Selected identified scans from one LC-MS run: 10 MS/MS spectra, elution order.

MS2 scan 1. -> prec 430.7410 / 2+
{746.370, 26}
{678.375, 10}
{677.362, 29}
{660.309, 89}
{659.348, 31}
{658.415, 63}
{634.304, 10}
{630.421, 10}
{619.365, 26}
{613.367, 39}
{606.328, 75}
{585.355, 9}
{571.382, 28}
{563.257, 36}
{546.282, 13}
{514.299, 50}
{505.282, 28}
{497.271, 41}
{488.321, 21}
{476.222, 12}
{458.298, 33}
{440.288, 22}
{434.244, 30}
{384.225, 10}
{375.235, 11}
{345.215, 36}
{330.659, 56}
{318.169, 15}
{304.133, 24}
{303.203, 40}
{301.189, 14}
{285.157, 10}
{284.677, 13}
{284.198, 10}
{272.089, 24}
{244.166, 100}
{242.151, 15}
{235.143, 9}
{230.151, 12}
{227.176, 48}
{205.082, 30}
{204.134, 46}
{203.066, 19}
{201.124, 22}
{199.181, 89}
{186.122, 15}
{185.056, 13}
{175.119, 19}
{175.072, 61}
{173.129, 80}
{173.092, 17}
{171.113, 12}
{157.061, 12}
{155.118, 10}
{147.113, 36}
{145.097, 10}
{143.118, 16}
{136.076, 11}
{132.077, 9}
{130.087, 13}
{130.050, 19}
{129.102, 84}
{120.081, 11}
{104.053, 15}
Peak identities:
mz,ion
147.113,y1 +K
244.166,y2 +P
345.215,y3 +T
458.298,y4 +L
571.382,y5 +L
658.415,y6 +S
203.066,b2 +DS
129.102,y1-18
130.087,y1-17
440.288,y4-18
185.056,b2-18
272.089,b3-18
175.072,a2
Proposed peptide: DSSLLTPK
Match confidence: near certain
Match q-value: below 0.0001 | Observed mass: 859.467 Da | Residues whose order the peaks leave open: D1-S2

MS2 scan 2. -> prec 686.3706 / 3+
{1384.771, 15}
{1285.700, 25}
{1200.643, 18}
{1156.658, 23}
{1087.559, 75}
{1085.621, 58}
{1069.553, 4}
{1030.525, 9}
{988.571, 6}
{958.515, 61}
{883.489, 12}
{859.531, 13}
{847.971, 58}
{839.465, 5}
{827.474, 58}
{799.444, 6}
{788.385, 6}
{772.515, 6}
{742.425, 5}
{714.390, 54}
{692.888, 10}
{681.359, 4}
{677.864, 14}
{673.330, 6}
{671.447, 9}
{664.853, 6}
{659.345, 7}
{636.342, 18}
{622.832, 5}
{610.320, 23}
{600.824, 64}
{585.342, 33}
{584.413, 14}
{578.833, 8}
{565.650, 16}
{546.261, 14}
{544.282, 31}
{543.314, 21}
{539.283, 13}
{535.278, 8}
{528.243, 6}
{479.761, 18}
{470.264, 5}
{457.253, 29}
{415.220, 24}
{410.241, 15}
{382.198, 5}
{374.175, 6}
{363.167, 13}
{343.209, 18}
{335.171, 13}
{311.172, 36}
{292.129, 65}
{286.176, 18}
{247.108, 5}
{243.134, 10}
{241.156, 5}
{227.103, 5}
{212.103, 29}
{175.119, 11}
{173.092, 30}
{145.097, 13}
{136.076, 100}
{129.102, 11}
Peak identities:
mz,ion
584.413,y5
671.447,y6 +S
859.531,y8 +ST
988.571,y9 +E
1085.621,y10 +P
543.314,y10(2+)
1156.658,y11 +A
578.833,y11(2+)
1285.700,y12 +E
1384.771,y13 +V
692.888,y13(2+)
742.425,y14(2+) +V
799.444,y15(2+) +N
847.971,y16(2+) +P
883.489,y17(2+) +A
292.129,b3 +AGY
363.167,b4 +A
673.330,b7 +PNV
129.102,y1-18
839.465,y16-17(2+)
335.171,a4
311.172,int. PNV
410.241,int. PNVV
539.283,int. PNVVE
610.320,int. PNVVEA
136.076,Y immonium
Proposed peptide: AGYAPNVVEAPESTSPLKVK
Match confidence: near certain
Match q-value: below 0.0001 | Observed mass: 2056.090 Da | Residues whose order the peaks leave open: A1-Y3, S13-T14, P16-K20

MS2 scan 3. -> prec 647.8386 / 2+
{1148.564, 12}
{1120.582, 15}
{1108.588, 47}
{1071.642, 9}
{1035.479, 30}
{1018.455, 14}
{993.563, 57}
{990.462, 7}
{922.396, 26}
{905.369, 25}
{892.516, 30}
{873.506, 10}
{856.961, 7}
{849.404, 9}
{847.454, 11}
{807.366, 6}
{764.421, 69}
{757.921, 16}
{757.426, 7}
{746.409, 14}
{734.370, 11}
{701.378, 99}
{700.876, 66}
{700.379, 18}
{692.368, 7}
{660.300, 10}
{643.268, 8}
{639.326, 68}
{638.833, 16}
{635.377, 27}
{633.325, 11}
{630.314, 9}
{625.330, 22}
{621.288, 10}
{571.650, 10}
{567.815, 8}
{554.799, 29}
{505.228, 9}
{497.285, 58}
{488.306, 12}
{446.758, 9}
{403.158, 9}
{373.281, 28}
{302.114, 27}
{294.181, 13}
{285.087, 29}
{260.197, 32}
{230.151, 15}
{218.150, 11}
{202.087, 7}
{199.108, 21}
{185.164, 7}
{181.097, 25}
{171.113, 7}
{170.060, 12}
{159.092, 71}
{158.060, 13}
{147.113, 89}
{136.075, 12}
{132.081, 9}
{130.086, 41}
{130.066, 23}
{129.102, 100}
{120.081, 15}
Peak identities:
mz,ion
147.113,y1 +K
260.197,y2 +L
373.281,y3 +L
488.306,y4 +D
635.377,y5 +F
764.421,y6 +E
892.516,y7 +K
446.758,y7(2+)
993.563,y8 +T
497.285,y8(2+)
1108.588,y9 +D
554.799,y9(2+)
302.114,b2 +WD
403.158,b3 +T
660.300,b5 +KE
807.366,b6 +F
922.396,b7 +D
1035.479,b8 +L
1148.564,b9 +L
129.102,y1-18
130.086,y1-17
746.409,y6-18
643.268,b5-17
905.369,b7-17
1018.455,b8-17
638.833,prec-18(2+)
639.326,prec-17(2+)
230.151,int. TK
505.228,int. EFDL
120.081,F immonium
159.092,W immonium
Proposed peptide: WDTKEFDLLK
Match confidence: near certain
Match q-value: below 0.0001 | Observed mass: 1293.663 Da | Residues whose order the peaks leave open: none

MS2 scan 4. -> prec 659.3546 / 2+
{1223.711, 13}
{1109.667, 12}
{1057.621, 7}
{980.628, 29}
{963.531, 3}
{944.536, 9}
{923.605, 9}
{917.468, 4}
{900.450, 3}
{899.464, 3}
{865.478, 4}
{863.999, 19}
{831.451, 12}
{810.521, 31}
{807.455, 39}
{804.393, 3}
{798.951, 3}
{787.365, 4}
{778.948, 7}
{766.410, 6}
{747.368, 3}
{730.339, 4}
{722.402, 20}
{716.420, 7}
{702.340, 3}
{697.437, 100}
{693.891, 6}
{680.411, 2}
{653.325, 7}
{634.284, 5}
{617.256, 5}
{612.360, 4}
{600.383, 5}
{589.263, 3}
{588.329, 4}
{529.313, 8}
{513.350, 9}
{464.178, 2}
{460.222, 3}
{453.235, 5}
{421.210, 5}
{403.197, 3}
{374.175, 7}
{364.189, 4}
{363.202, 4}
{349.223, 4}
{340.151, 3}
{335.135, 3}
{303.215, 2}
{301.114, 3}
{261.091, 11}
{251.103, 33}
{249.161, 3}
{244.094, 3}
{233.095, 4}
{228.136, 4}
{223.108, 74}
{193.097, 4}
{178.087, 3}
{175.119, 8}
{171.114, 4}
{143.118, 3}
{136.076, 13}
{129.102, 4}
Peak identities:
mz,ion
175.119,y1 +R
588.329,y4 +LNW
716.420,y5 +K
831.451,y6 +D
944.536,y7 +L
1057.621,y8 +L
529.313,y8(2+)
261.091,b2 +ME
374.175,b3 +L
233.095,a2
Proposed peptide: MELLDKLNWR
Match confidence: very likely
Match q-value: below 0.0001 | Observed mass: 1316.695 Da | Residues whose order the peaks leave open: M1-E2, L7-W9
Probably co-isolated: SYIGLGYNEGLLPSPIKR (3+, m/z 659.70): b2 251.103, y2 303.215, b3 364.189, b4 421.210, y4 513.350, y5 600.383, y6 697.437, y7 810.521, y8 923.605, y9 980.628, y10 1109.667, y11 1223.711

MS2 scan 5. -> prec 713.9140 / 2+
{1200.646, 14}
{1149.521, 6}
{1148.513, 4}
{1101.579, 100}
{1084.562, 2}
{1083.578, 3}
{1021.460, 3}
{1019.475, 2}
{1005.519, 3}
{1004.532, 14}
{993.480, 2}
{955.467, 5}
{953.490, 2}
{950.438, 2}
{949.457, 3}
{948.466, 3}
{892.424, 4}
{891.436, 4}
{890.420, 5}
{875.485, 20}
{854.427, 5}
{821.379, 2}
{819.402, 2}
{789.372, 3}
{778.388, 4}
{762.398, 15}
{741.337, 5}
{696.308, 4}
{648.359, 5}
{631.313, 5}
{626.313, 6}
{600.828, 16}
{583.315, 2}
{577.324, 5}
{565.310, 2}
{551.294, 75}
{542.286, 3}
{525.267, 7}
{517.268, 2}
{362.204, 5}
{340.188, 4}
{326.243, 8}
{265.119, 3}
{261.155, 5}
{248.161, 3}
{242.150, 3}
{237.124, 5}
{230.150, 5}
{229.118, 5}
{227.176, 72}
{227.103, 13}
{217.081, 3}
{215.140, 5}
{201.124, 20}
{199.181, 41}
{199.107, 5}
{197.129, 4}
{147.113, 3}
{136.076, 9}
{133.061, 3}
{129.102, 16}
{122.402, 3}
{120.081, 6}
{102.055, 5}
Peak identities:
mz,ion
147.113,y1 +K
248.161,y2 +T
577.324,y5 +SEL
648.359,y6 +A
762.398,y7 +N
875.485,y8 +I
1004.532,y9 +E
1101.579,y10 +P
551.294,y10(2+)
1200.646,y11 +V
600.828,y11(2+)
227.176,b2 +LI
326.243,b3 +V
129.102,y1-18
230.150,y2-18
1083.578,y10-18
1084.562,y10-17
542.286,y10-18(2+)
199.181,a2
197.129,int. VP
199.107,int. PE-28
215.140,int. LT
217.081,int. SE
227.103,int. PE
340.188,int. PEI
525.267,int. PEINA
102.055,E immonium
Proposed peptide: LIVPEINASELTK
Match confidence: near certain
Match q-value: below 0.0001 | Observed mass: 1425.813 Da | Residues whose order the peaks leave open: S9-L11

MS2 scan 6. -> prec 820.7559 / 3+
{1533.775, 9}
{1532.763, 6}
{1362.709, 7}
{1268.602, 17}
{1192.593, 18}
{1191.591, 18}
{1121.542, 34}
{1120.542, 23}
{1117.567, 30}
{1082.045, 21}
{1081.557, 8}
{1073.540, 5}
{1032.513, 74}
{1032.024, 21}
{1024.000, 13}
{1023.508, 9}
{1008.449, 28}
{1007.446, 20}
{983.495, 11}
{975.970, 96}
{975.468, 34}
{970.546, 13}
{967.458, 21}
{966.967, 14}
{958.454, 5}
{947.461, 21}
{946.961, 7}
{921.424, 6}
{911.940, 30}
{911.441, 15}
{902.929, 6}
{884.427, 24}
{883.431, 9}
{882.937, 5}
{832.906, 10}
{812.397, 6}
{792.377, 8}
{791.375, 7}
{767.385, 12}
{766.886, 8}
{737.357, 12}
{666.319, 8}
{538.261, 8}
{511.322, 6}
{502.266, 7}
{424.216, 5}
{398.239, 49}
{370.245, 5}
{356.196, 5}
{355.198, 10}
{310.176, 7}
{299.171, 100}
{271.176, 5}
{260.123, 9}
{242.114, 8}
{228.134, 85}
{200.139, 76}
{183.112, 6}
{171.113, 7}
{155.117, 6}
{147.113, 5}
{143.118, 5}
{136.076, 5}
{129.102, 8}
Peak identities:
mz,ion
147.113,y1 +K
310.176,y2 +Y
424.216,y3 +N
538.261,y4 +N
666.319,y5 +Q
737.357,y6 +A
884.427,y7 +F
983.495,y8 +V
1120.542,y9 +H
1191.591,y10 +A
1532.763,y14
766.886,y14(2+)
882.937,y16(2+) +TM
911.441,y17(2+) +G
946.961,y18(2+) +A
975.468,y19(2+) +G
1081.557,y21(2+) +VI
228.134,b2 +NI
299.171,b3 +A
398.239,b4 +V
511.322,b5 +I
129.102,y1-18
902.929,y17-17(2+)
966.967,y19-17(2+)
1023.508,y20-17(2+)
200.139,a2
271.176,a3
370.245,a4
143.118,int. AV-28
171.113,int. AV
136.076,Y immonium
767.385,y14(2+) 13C
883.431,y16(2+) 13C
911.940,y17(2+) 13C
1192.593,y10 13C
1533.775,y14 13C
Proposed peptide: NIAVIGAGTMGNGIAHVFAQNNYK
Match confidence: near certain
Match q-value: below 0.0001 | Observed mass: 2459.246 Da | Residues whose order the peaks leave open: N1-I2, T9-M10, G11-I14

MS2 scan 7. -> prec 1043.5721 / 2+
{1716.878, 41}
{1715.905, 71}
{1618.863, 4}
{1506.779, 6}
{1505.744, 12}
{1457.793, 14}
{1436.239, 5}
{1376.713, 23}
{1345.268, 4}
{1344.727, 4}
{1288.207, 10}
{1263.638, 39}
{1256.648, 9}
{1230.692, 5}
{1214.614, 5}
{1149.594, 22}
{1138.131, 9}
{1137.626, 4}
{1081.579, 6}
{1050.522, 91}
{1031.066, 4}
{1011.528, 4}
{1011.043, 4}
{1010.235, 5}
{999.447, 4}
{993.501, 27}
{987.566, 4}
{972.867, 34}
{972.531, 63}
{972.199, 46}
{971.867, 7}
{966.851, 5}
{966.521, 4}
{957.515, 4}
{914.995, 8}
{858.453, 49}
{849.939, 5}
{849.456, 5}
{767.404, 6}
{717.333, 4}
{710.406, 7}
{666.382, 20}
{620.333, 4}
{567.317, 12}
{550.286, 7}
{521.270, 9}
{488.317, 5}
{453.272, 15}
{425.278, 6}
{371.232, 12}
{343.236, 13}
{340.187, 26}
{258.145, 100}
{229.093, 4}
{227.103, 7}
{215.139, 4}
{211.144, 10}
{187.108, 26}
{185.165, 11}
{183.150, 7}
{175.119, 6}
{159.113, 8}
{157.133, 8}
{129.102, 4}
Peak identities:
mz,ion
175.119,y1 +R
521.270,y5
620.333,y6 +V
767.404,y7 +F
993.501,y9 +PE
1050.522,y10 +G
1149.594,y11 +V
1263.638,y12 +N
1376.713,y13 +I
1505.744,y14 +E
1618.863,y15 +L
1715.905,y16 +P
858.453,y16(2+)
914.995,y17(2+) +I
187.108,b2 +SV
258.145,b3 +A
371.232,b4 +I
710.406,b7 +PLE
849.456,y16-18(2+)
849.939,y16-17(2+)
159.113,a2
343.236,a4
183.150,int. IP-28
211.144,int. IP
227.103,int. PE
340.187,int. PLE
453.272,int. IPLE
567.317,int. PLEIN
666.382,int. PLEINV
Proposed peptide: SVAIPLEINVGPEFVTGSTR
Match confidence: very likely
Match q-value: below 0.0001 | Observed mass: 2085.130 Da | Residues whose order the peaks leave open: S1-V2, P12-E13, T16-T19

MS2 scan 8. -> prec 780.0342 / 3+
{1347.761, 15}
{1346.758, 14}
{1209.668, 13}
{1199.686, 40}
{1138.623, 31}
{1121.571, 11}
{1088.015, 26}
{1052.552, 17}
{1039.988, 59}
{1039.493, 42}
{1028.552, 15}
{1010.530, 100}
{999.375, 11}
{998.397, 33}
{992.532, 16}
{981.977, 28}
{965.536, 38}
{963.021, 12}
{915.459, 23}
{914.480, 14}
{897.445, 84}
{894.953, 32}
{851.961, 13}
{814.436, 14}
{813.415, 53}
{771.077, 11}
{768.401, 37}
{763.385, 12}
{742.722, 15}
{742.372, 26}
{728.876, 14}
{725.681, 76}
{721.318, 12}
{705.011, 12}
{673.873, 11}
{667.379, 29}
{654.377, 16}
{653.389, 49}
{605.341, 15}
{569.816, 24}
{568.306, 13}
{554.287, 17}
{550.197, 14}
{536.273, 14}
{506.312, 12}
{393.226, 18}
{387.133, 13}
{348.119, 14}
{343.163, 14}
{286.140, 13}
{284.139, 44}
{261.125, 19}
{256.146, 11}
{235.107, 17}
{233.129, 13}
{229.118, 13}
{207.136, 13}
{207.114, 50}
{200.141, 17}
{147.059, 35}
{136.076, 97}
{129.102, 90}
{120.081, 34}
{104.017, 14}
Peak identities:
mz,ion
393.226,y3 +AFR
506.312,y4 +I
653.389,y5 +F
768.401,y6 +D
897.445,y7 +E
1010.530,y8 +L
1138.623,y9 +K
569.816,y9(2+)
1209.668,y10 +A
605.341,y10(2+)
813.415,y14(2+)
894.953,y15(2+) +Y
981.977,y16(2+) +C[+71.0371]
1039.493,y17(2+) +D
1088.015,y18(2+) +P
725.681,y18(3+)
261.125,b2 +YP
550.197,b4 +DC[+71.0371]
998.397,b8
721.318,b12(2+)
992.532,y8-18
233.129,a2
200.141,int. AK
229.118,int. ID
286.140,int. GID
387.133,int. PDC[+71.0371]
120.081,F immonium
136.076,Y immonium
1039.988,y17(2+) 13C
Proposed peptide: YPDC[+71.0371]YGIDMAKLEDFIAFR
Match confidence: very likely
Observed mass: 2337.081 Da

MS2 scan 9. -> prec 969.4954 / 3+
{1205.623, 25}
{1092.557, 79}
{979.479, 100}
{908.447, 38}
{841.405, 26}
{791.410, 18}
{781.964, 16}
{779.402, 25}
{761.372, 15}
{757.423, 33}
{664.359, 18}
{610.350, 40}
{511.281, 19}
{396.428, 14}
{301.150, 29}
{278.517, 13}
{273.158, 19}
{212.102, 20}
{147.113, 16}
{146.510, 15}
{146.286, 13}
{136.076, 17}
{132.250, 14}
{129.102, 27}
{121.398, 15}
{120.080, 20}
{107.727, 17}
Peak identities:
mz,ion
147.113,y1 +K
664.359,y5
779.402,y6 +D
908.447,y7 +E
979.479,y8 +A
1092.557,y9 +I
1205.623,y10 +L
301.150,b4
511.281,b6 +PI
610.350,b7 +V
757.423,b8 +F
129.102,y1-18
761.372,y6-18
212.102,b3-18
273.158,a4
120.080,F immonium
Proposed peptide: ATGAPIVFGPNANTGFDALIAEDLQEFK
Match confidence: very likely
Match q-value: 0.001 | Observed mass: 2905.464 Da | Residues whose order the peaks leave open: A1-A4, P5-I6, G9-A18, L24-F27

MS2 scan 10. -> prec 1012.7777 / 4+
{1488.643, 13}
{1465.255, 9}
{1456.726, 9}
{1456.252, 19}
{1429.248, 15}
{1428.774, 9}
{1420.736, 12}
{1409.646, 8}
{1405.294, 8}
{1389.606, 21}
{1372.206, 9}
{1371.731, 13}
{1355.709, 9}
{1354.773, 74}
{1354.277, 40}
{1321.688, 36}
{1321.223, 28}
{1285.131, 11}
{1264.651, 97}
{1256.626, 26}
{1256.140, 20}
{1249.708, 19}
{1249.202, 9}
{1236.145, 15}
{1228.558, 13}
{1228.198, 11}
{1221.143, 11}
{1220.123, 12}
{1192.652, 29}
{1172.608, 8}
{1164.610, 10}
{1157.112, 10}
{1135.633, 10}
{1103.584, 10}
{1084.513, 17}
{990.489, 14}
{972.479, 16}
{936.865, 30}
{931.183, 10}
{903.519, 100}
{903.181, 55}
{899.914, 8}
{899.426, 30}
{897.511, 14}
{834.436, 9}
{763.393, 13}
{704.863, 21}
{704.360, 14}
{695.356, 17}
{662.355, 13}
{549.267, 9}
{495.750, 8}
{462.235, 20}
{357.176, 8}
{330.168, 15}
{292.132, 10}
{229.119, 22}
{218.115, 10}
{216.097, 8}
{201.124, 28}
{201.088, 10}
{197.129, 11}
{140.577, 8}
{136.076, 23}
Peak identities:
mz,ion
218.115,y2 +QA
1084.513,y9
1409.646,y12 +PEV
1236.145,y21(2+)
1264.651,y22(2+) +G
1371.731,y24(2+) +TI
462.235,b4
549.267,b5 +S
662.355,b6 +L
763.393,b7 +T
834.436,b8 +A
201.088,y2-17
1256.140,y22-17(2+)
990.489,b10-18
1103.584,b11-18
136.076,Y immonium
Proposed peptide: LGYQSLTASSIANTIGGAFIELFKRPEVPQQQEQQQA
Match confidence: very likely
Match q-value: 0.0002 | Observed mass: 4047.082 Da | Residues whose order the peaks leave open: L1-Q4, S9-N13, T14-I15, G17-R25, P26-V28, P29-Q35, Q36-A37

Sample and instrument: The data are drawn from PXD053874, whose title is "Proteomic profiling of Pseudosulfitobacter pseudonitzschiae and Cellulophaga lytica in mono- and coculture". The study's record names Cellulophaga lytica and Pseudosulfitobacter pseudonitzschiae. Sample conditions: material: cells from agar colonies; medium: RMAR agar (1.2% agar). Protease: trypsin. Run on Orbitrap Exploris 480, fragmented with HCD.